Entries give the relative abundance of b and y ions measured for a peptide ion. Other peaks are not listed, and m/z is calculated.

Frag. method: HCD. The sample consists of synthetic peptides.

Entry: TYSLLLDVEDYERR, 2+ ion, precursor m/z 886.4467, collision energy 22
<peaks>
<175.1190, 341> "y1"
<331.2201, 530> "y2"
<483.7356, 328> "y7^2"
<578.3184, 176> "b5"
<623.3260, 1000> "y4"
<691.4025, 197> "b6"
<738.3529, 158> "y5"
<754.3912, 134> "y12^2"
<806.4294, 445> "b7"
<905.4979, 118> "b8"
<966.4639, 583> "y7"
<1034.5404, 87> "b9"
<1149.5674, 344> "b10"
<1597.7744, 118> "b13"
</peaks>

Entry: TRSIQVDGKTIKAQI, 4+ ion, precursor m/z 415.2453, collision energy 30
<peaks>
<132.1019, 467> "y1"
<173.0977, 42> "b3^2"
<258.1561, 207> "b2"
<260.1605, 78> "y2"
<293.6690, 141> "b5^2"
<345.1881, 665> "b3"
<429.7740, 256> "y8^2"
<458.2722, 1000> "b4"
<459.2926, 434> "y4"
<487.2875, 507> "y9^2"
<536.8217, 637> "y10^2"
<586.3307, 585> "b5"
<600.8510, 112> "y11^2"
<673.4243, 305> "y6"
<858.5407, 61> "y8"
<973.5677, 64> "y9"
</peaks>

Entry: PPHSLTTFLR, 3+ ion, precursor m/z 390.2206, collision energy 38
<peaks>
<166.5895, 92> "b3^2"
<175.1190, 1000> "y1"
<195.1128, 67> "b2"
<210.1055, 176> "b4^2"
<288.2030, 600> "y2"
<332.1717, 328> "b3"
<419.2037, 901> "b4"
<435.2714, 857> "y3"
<532.2878, 106> "b5"
<536.3191, 953> "y4"
<633.3355, 39> "b6"
<637.3668, 549> "y5"
<750.4509, 73> "y6"
<837.4828, 178> "y7"
</peaks>

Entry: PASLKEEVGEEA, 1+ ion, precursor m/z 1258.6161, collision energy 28
<peaks>
<256.1292, 89> "b3"
<369.2133, 146> "b4"
<497.3082, 274> "b5"
<626.3508, 266> "b6"
<755.3934, 516> "b7"
<762.3152, 25> "y7"
<854.4618, 1000> "b8"
<890.4102, 148> "y8"
<911.4833, 215> "b9"
<1003.4942, 48> "y9"
<1040.5259, 460> "b10"
<1090.5262, 72> "y10"
<1161.5634, 29> "y11"
<1169.5685, 477> "b11"
</peaks>

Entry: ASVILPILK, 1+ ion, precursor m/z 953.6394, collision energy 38
<peaks>
<147.1128, 200> "y1"
<159.0764, 98> "b2"
<258.1448, 1000> "b3"
<260.1969, 888> "y2"
<371.2289, 471> "b4"
<373.2809, 119> "y3"
<470.3337, 914> "y4"
<484.3130, 39> "b5"
<581.3657, 66> "b6"
<583.4178, 101> "y5"
<696.5018, 17> "y6"
</peaks>

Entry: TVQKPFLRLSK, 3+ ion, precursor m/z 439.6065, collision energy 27
<peaks>
<147.1128, 77> "y1"
<201.1234, 369> "b2"
<234.1448, 13> "y2"
<329.1819, 48> "b3"
<347.2289, 11> "y3"
<407.7447, 8> "b7^2"
<430.7713, 339> "y7^2"
<485.7953, 62> "b8^2"
<494.8188, 319> "y8^2"
<503.3300, 23> "y4"
<542.3373, 19> "b9^2"
<558.8480, 1000> "y9^2"
<585.8533, 62> "b10^2"
<608.3823, 157> "y10^2"
<616.4141, 26> "y5"
<763.4825, 19> "y6"
<860.5353, 385> "y7"
<970.5833, 8> "b8"
</peaks>

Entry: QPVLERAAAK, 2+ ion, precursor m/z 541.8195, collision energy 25
<peaks>
<147.1128, 507> "y1"
<218.1499, 309> "y2"
<226.1186, 91> "b2"
<289.1870, 52> "y3"
<325.1870, 81> "b3"
<360.2242, 75> "y4"
<379.7296, 88> "y7^2"
<429.2638, 320> "y8^2"
<433.2481, 56> "b8^2"
<468.7667, 1000> "b9^2"
<477.7902, 303> "y9^2"
<516.3253, 249> "y5"
<645.3679, 146> "y6"
<758.4519, 195> "y7"
<857.5203, 322> "y8"
<865.4890, 78> "b8"
<936.5261, 159> "b9"
</peaks>

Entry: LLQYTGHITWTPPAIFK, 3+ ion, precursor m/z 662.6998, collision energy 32
<peaks>
<147.1128, 300> "y1"
<147.5943, 26> "y2^2"
<204.1363, 55> "y3^2"
<227.1754, 664> "b2"
<294.1812, 382> "y2"
<336.7076, 199> "y6^2"
<355.2340, 189> "b3"
<407.2163, 60> "b7^2"
<407.2653, 123> "y3"
<478.3024, 35> "y4"
<607.3218, 124> "b10^2"
<655.8664, 74> "y11^2"
<672.4079, 1000> "y6"
<734.9010, 107> "y13^2"
<773.4556, 323> "y7"
<813.4254, 133> "b7"
<816.4327, 349> "y14^2"
<880.4620, 242> "y15^2"
<937.0040, 137> "y16^2"
<959.5349, 164> "y8"
<1027.5571, 53> "b9"
<1060.5826, 255> "y9"
</peaks>

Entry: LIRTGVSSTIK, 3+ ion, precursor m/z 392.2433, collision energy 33
<peaks>
<147.1128, 763> "y1"
<192.1419, 17> "b3^2"
<227.1754, 41> "b2"
<242.6657, 7> "b4^2"
<260.1969, 368> "y2"
<268.1579, 23> "y5^2"
<271.1765, 31> "b5^2"
<320.7107, 8> "b6^2"
<361.2445, 207> "y3"
<364.2267, 9> "b7^2"
<383.2765, 85> "b3"
<448.2766, 305> "y4"
<458.2665, 16> "b9^2"
<474.7773, 420> "y9^2"
<484.3242, 39> "b4"
<531.3193, 1000> "y10^2"
<535.3086, 725> "y5"
<541.3456, 933> "b5"
<634.3770, 36> "y6"
<640.4141, 237> "b6"
<691.3985, 34> "y7"
<727.4461, 41> "b7"
<792.4462, 53> "y8"
<814.4781, 16> "b8"
<915.5258, 125> "b9"
</peaks>

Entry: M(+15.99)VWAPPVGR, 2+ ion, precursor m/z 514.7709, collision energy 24
<peaks>
<175.1190, 11> "y1"
<232.1404, 28> "y2"
<247.1111, 426> "b2"
<263.1608, 79> "y5^2"
<331.2088, 2> "y3"
<391.7190, 36> "y7^2"
<428.2616, 45> "y4"
<433.1904, 417> "b3"
<504.2275, 390> "b4"
<525.3143, 1000> "y5"
<596.3515, 533> "y6"
<601.2803, 10> "b5"
<782.4308, 911> "y7"
<797.4014, 7> "b7"
<854.4229, 2> "b8"
<881.4992, 25> "y8"
</peaks>

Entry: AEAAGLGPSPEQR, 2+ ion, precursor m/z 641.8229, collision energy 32
<peaks>
<175.1190, 44> "y1"
<201.0870, 320> "b2"
<272.1241, 348> "b3"
<303.1775, 109> "y2"
<343.1612, 40> "b4"
<357.1825, 50> "y6^2"
<385.6932, 51> "y7^2"
<400.1827, 84> "b5"
<432.2201, 6> "y3"
<442.2352, 59> "y8^2"
<470.7460, 11> "y9^2"
<506.2645, 8> "y10^2"
<513.2667, 43> "b6"
<529.2729, 135> "y4"
<541.7831, 6> "y11^2"
<570.2882, 25> "b7"
<616.3049, 38> "y5"
<713.3577, 556> "y6"
<754.3730, 11> "b9"
<770.3792, 1000> "y7"
<883.4632, 141> "y8"
<940.4847, 345> "y9"
<1011.5218, 107> "y10"
<1082.5588, 75> "y11"
<1108.5270, 1> "b12"
</peaks>

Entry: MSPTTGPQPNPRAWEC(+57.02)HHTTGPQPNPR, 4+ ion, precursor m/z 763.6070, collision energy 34
<peaks>
<175.1190, 124> "y1"
<219.0798, 281> "b2"
<272.1717, 131> "y2"
<483.2674, 216> "y4"
<552.7809, 354> "y10^2"
<621.3104, 60> "y11^2"
<701.3257, 137> "y12^2"
<708.3787, 269> "y6"
<751.3557, 302> "y19^3"
<765.4002, 396> "y7"
<794.0419, 46> "y20^3"
<826.3928, 414> "y21^3"
<845.4000, 741> "y22^3"
<866.4479, 682> "y8"
<879.0826, 1000> "y23^3"
<912.7651, 537> "y24^3"
<945.1160, 278> "y25^3"
<967.4955, 803> "y9"
<974.1267, 87> "y26^3"
<1011.4564, 60> "b10"
<1020.9821, 82> "y17^2"
<1093.4863, 120> "b19^2"
<1104.5544, 257> "y10"
<1126.5299, 373> "y19^2"
<1267.5963, 87> "y22^2"
</peaks>